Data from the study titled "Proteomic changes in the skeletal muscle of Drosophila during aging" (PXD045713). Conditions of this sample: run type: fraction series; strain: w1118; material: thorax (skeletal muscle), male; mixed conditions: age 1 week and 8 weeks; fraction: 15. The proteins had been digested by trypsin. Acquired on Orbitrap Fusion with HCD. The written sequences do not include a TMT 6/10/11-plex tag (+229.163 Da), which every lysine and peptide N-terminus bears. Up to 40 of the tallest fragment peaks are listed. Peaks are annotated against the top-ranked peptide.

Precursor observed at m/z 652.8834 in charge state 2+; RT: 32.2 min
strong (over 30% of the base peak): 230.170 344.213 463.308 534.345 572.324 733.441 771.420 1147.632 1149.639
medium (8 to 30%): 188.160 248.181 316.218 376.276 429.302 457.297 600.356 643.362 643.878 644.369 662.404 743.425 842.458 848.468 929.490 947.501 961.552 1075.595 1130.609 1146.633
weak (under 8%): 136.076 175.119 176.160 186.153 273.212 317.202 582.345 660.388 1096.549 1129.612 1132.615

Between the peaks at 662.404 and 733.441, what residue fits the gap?
The match is alanine (A): gap 71.037, residue mass 71.037.

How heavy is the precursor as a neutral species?
Result 1303.752 Da; calc: (m/z − 1.00728) × 2.

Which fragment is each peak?
230.170 -> whole tag | 316.218 -> a1 | 344.213 -> b1 | 376.276 -> y1 | 429.302 -> a2 | 457.297 -> b2 | 463.308 -> y2 | 534.345 -> y3 | 572.324 -> b3 | 643.362 -> b4 | 643.878 -> precursor-18^2 | 644.369 -> precursor-17^2 | 662.404 -> y4 | 733.441 -> y5 | 743.425 -> a5 | 771.420 -> b5 | 842.458 -> b6 | 848.468 -> y6 | 929.490 -> b7 | 961.552 -> y7

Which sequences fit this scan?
{"NLDAQASK": 0.99}

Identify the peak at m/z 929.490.
m/z 929.490 = b7; the first 7 residues (NLDAQAS), charge 1+.

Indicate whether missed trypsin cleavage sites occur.
None were missed.

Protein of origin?
Eukaryotic translation initiation factor 4E transporter (4E-T, Q8IH18), residues 373 to 380 (shared; other genes: 1).